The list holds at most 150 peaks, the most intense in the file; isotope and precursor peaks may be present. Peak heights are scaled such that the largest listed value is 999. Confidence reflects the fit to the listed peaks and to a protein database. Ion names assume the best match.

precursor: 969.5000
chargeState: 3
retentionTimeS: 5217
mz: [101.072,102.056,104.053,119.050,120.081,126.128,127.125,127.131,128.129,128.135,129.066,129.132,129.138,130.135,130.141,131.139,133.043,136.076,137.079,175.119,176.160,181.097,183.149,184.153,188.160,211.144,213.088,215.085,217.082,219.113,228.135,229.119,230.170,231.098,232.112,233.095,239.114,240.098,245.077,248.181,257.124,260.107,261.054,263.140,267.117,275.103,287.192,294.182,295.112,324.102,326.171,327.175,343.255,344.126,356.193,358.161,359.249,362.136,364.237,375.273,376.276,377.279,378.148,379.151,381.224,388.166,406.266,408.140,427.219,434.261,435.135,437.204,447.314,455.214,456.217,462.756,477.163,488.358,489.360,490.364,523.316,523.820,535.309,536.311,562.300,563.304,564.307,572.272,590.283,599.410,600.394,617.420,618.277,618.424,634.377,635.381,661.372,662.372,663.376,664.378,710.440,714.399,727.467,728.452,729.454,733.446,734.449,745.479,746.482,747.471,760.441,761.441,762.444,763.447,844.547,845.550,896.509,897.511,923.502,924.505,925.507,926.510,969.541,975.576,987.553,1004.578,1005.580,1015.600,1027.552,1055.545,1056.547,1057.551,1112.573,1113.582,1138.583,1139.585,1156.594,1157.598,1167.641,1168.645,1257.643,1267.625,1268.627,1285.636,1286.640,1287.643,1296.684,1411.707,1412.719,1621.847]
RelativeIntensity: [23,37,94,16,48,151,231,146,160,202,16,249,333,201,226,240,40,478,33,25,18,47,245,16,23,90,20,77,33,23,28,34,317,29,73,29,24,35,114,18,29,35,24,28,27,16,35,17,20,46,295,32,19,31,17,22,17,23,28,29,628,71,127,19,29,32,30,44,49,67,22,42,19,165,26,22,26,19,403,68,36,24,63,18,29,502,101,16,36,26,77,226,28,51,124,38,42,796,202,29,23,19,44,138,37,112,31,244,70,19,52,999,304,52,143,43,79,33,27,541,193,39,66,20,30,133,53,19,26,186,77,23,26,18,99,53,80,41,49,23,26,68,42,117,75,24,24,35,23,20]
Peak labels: 376.276 is y1, 489.360 is y2, 617.420 is y3, 745.479 is y4, 844.547 is y5, 1004.578 is y6, 1167.641 is y7, 1296.684 is y8, 1411.707 is y9, 1621.847 is y11, 287.192 is b1, 434.261 is b2, 563.304 is b3, 662.372 is b4, 761.441 is b5, 924.505 is b6, 1055.545 is b7, 1156.594 is b8, 1285.636 is b9, 359.249 is y1-NH3, 599.410 is y3-H2O, 600.394 is y3-NH3, 727.467 is y4-H2O, 728.452 is y4-NH3, 987.553 is y6-NH3, 1138.583 is b8-H2O, 1267.625 is b9-H2O, 406.266 is a2, 535.309 is a3, 634.377 is a4, 733.446 is a5, 896.509 is a6, 1027.552 is a7, 1257.643 is a9, 183.149 is internal PI-CO, 211.144 is internal PI, 213.088 is internal TE-H2O, 215.085 is internal MT-H2O, 217.082 is internal DE-CO, 228.135 is internal VQ, 229.119 is internal EV, 231.098 is internal TE, 232.112 is internal C(+57.02)V-CO, 233.095 is internal MT, 245.077 is internal DE, 257.124 is internal QQ, 260.107 is internal C(+57.02)V, 263.140 is internal VY, 267.117 is internal YM-CO, 295.112 is internal YM, 324.102 is internal YC(+57.02), 326.171 is internal PID, 344.126 is internal MTE-H2O, 356.193 is internal VQQ, 358.161 is internal IDE, 362.136 is internal MTE, 388.166 is internal C(+57.02)VQ, 408.140 is internal DEY, 455.214 is internal EPID, 618.277 is internal PIDEY, 101.072 is Q immonium, 102.056 is E immonium, 104.053 is M immonium, 120.081 is F immonium, 133.043 is C(cam) immonium, 136.076 is Y immonium, 230.170 is intact tag, 126.128 is reporter, 127.125 is reporter, 127.131 is reporter, 128.129 is reporter, 128.135 is reporter, 129.132 is reporter, 129.138 is reporter, 130.135 is reporter, 130.141 is reporter, 131.139 is reporter, 137.079 is Y immonium isotope, 184.153 is internal PI-CO isotope, 327.175 is internal PID isotope, 377.279 is y1 isotope, 456.217 is internal EPID isotope, 490.364 is y2 isotope, 536.311 is a3 isotope, 564.307 is b3 isotope, 618.424 is y3 isotope, 635.381 is a4 isotope, 663.376 is b4 isotope, 664.378 is b4 2nd isotope, 729.454 is y4-NH3 isotope, 734.449 is a5 isotope, 746.482 is y4 isotope, 762.444 is b5 isotope, 763.447 is b5 2nd isotope, 845.550 is y5 isotope, 897.511 is a6 isotope, 925.507 is b6 isotope, 926.510 is b6 2nd isotope, 1005.580 is y6 isotope, 1056.547 is b7 isotope, 1057.551 is b7 2nd isotope, 1139.585 is b8-H2O isotope, 1157.598 is b8 isotope, 1168.645 is y7 isotope, 1268.627 is b9-H2O isotope, 1286.640 is b9 isotope, 1287.643 is b9 2nd isotope, 1412.719 is y9 isotope
Match: (+229.16)-GFEVVYMTEPIDEYC(+57.02)VQQLK(+229.16) (prob. 0.99)
Modifications: a TMT 6/10/11-plex tag on the N-terminus, carbamidomethylation on C15 and a TMT 6/10/11-plex tag on K20 | Chemical formula: C126[13C]8H206N26[15N]2O39S2 | Theoretical neutral mass: 2905.4647 Da | Error: +4.6 ppm | Bond coverage: 18 of 19 | Protein match: Heat shock protein HSP 90-beta (Hsp90ab1, P11499) | Residues: 507-526 | Taxon: Mus musculus | Precursor neutral mass: 2905.478 Da | Order not fixed by the main ion series: P10-I11

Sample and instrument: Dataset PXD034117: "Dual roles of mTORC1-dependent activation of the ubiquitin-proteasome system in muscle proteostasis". The sample is from Mus musculus. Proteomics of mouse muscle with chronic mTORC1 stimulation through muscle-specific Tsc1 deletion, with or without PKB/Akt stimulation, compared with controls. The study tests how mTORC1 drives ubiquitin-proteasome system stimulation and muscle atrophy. Sample details: material: skeletal muscle. Cleaved with trypsin. Data were collected on Q Exactive HF.